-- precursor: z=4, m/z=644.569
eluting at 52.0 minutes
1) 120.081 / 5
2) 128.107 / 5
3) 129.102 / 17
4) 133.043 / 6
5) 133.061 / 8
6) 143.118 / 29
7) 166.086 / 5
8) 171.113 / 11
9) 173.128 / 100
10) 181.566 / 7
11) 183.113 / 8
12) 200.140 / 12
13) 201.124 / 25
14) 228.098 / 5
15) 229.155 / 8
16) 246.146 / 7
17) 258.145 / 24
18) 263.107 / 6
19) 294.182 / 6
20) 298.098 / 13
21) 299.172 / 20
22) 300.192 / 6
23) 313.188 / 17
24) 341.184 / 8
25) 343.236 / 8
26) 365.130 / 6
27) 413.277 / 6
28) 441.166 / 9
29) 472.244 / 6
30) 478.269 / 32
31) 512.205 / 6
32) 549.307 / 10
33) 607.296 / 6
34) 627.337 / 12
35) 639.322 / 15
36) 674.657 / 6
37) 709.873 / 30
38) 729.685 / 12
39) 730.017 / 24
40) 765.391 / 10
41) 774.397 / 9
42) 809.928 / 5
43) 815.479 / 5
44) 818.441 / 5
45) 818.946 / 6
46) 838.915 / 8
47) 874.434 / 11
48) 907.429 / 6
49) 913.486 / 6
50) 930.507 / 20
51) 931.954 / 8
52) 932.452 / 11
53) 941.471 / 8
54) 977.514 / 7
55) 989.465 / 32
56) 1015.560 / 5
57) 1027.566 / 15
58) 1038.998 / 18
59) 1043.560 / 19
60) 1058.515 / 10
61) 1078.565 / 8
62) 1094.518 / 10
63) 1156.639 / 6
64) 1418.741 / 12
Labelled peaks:
166.086 → y1 +F
294.182 → y2 +K
478.269 → y4 +PS
549.307 → y5 +A
977.514 → y9
1078.565 → y10 +T
1418.741 → y13 +PDK
709.873 → y13++
774.397 → y14++ +E
838.915 → y15++ +E
874.434 → y16++ +A
931.954 → y17++ +D
989.465 → y18++ +D
1038.998 → y19++ +V
201.124 → b2 +SI
258.145 → b3 +G
765.391 → y14-H2O++
1094.518 → y20-NH3++
183.113 → b2-H2O
173.128 → a2
143.118 → internal IG-CO
171.113 → internal IG
200.140 → internal KA
299.172 → internal GIQ
313.188 → internal PSK
341.184 → internal PDK
120.081 → F immonium
932.452 → y17++ isotope
Match: SIGIQVDDAEEPDKTGENKAPSKF (0.99)
Modified residues: none; Molecular formula: C110H175N29O42; Theoretical neutral mass: 2574.2449 Da; Explained intensity: 60%; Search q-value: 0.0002; Protein match: Disks large-associated protein 1 (DLGAP1, O14490); Residues: 651-674; Taxon: Homo sapiens; Measured neutral mass: 2574.247 Da; Order taken from the database: S1-I2, I4-Q5, P12-K14, G16-K19, P21-S22

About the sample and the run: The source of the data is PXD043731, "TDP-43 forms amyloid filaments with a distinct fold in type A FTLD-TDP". Taxonomy: Homo sapiens. Enzyme: chymotrypsin. Acquisition: HCD on Orbitrap Eclipse.